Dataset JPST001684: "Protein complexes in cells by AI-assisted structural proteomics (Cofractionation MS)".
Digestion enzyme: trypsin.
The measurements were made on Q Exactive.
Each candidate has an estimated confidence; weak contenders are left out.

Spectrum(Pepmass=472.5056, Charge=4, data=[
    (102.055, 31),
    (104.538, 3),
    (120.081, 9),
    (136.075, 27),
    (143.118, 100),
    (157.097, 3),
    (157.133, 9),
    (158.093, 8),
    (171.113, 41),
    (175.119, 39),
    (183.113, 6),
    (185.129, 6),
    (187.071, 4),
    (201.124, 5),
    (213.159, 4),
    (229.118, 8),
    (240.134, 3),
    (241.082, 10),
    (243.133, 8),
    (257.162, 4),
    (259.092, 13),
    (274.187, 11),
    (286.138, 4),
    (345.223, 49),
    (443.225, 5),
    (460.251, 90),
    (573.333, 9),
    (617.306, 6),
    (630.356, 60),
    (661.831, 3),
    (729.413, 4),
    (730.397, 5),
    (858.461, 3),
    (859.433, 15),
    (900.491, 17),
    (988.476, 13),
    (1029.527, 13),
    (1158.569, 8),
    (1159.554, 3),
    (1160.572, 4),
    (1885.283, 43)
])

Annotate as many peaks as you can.
y1 +R 175.119, y2 +V 274.187, y3 +A 345.223, y4 +D 460.251, y5 +L 573.333, y6 +G 630.356, y7 +V 729.413, y8 +E 858.461, b2 +AV 171.113, b8 900.491, b9 +E 1029.527, b10 +E 1158.569, y1-NH3 158.093, y2-NH3 257.162, y4-NH3 443.225, a2 143.118, internal VG 157.097, internal VT-H2O 183.113, internal DA 187.071, internal VT 201.124, internal DL 229.118, internal EE-H2O 241.082, internal IE 243.133, internal EE 259.092, internal EVG 286.138, imm E 102.055

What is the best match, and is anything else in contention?
AVTMRDLIEEVGLDAVR [near certain]

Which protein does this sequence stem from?
Arginine--tRNA ligase (argS, P46906), residues 390 to 406.